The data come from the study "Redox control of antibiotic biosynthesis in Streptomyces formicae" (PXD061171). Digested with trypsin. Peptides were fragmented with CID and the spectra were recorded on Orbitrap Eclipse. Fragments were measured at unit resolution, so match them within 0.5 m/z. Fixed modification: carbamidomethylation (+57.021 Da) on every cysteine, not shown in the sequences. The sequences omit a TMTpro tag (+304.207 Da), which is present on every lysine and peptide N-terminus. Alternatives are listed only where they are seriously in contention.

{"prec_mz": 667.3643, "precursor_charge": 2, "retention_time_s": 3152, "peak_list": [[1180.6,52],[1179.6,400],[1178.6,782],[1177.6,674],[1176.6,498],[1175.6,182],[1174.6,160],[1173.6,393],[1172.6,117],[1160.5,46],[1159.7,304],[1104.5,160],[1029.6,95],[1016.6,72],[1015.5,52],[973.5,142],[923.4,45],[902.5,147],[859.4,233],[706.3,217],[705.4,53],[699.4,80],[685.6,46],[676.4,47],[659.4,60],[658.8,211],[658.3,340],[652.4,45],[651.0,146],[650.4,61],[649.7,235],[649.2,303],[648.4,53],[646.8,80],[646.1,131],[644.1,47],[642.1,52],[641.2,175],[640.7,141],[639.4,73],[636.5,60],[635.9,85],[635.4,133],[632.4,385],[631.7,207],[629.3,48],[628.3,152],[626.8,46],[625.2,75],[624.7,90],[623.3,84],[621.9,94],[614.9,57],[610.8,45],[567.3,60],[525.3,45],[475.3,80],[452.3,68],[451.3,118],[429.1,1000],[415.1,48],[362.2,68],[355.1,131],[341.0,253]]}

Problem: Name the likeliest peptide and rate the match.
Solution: GLCAPVAGER, 0.99

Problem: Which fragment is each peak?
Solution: {"658.3": "prec-H2O++", "1159.7": "b9", "859.4": "y8", "706.3": "b4", "628.3": "y6", "902.5": "b6", "973.5": "b7", "635.4": "b3", "475.3": "b2", "699.4": "y7", "362.2": "b1", "629.3": "y6 isotope", "415.1": "y4-NH3", "1160.5": "b9 isotope"}

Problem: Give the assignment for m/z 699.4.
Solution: Assignment for m/z 699.4: y7, i.e. the last 7 residues (APVAGER), charge 1+.

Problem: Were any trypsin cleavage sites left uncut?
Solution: No, none.

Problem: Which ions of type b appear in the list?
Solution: b1, b2, b3, b4, b6, b7 and b9.